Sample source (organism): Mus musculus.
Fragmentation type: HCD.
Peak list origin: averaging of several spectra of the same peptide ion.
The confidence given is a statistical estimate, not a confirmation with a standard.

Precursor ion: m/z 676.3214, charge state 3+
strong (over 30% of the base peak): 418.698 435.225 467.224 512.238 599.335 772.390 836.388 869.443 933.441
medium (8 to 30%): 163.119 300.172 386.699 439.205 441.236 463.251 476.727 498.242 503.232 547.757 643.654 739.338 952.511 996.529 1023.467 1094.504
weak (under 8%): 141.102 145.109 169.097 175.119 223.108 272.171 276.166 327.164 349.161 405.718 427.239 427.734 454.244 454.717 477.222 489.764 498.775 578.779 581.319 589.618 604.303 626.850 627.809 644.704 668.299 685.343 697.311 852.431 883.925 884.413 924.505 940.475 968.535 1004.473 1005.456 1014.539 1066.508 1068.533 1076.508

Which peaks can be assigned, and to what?
175.12 → y1 +R
276.17 → y2 +T
668.30 → y6
739.34 → y7 +A
836.39 → y8 +P
418.70 → y8^2
933.44 → y9 +P
467.22 → y9^2
1004.47 → y10 +A
697.31 → b4
349.16 → b4^2
1023.47 → b8
512.24 → b8^2
1094.50 → b9 +A
547.76 → b9^2
604.30 → y6-64
772.39 → y8-64
386.70 → y8-64^2
869.44 → y9-64
435.23 → y9-64^2
940.48 → y10-64
1068.53 → y12-64
599.34 → b4-98
300.17 → b4-98^2
439.21 → b6-18^2
427.73 → b7-98^2
1005.46 → b8-18
463.25 → b8-98^2
503.23 → b8-18^2
996.53 → b9-98
1066.51 → a9
643.65 → prec-98^3
141.10 → int(AP-28)
169.10 → int(AP)
327.16 → int(PTGA)
145.11 → intact tag

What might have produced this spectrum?
(+144.10)-RNTT(+79.97)PTGAAPPAGM(+15.99)TSTR (confidence 85%); (+144.10)-RNT(+79.97)TPTGAAPPAGM(+15.99)TSTR (confidence 15%)